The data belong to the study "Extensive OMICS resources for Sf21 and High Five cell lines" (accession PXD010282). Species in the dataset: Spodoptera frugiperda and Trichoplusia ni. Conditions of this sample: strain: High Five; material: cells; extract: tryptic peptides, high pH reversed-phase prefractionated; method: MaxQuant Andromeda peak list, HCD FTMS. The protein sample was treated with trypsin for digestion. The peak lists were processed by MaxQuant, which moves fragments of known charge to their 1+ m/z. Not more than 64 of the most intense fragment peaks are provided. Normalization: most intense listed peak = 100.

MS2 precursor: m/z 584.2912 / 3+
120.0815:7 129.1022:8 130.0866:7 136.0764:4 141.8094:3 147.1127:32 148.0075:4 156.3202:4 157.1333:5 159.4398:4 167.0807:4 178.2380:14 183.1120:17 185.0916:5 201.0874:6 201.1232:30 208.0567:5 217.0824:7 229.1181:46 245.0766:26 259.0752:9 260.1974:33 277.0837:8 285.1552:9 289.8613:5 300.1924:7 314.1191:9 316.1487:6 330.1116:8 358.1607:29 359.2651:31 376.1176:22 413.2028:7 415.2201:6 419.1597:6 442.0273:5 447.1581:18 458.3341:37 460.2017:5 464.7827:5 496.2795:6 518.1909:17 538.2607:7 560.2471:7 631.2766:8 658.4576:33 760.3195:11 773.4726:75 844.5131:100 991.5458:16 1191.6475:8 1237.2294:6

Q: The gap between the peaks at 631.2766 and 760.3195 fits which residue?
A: For a gap of 129.0429, the match is glutamate (E), with residue mass 129.0426.

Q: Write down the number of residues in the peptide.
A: It has 16 residues.

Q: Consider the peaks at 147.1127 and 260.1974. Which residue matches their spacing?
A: It works out to 113.0847, which fits leucine or isoleucine (L/I) (residue mass 113.0841).

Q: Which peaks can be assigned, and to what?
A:
147.1127,y1
260.1974,y2
359.2651,y3
458.3341,y4
658.4576,y6
773.4726,y7
844.5131,y8
991.5458,y9
496.2795,y9++
229.1181,b2
358.1607,b3
631.2766,b6
760.3195,b7
129.1022,y1-H2O
130.0866,y1-NH3
201.1232,a2
201.0874,int AE
217.0824,int DE-CO
245.0766,int DE
259.0752,int EM[+15.9949]-H2O
277.0837,int EM[+15.9949]
300.1924,int SIV
316.1487,int DSI
376.1176,int DEM
415.2201,int DSIV
419.1597,int AAEM[+15.9949]
447.1581,int DEMA

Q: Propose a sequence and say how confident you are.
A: LDEMAAEM[+15.9949]ADSIVVLK
Match probability: 99%

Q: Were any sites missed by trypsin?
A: Missed cleavages: none.

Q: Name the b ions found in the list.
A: b2, b3, b6 and b7.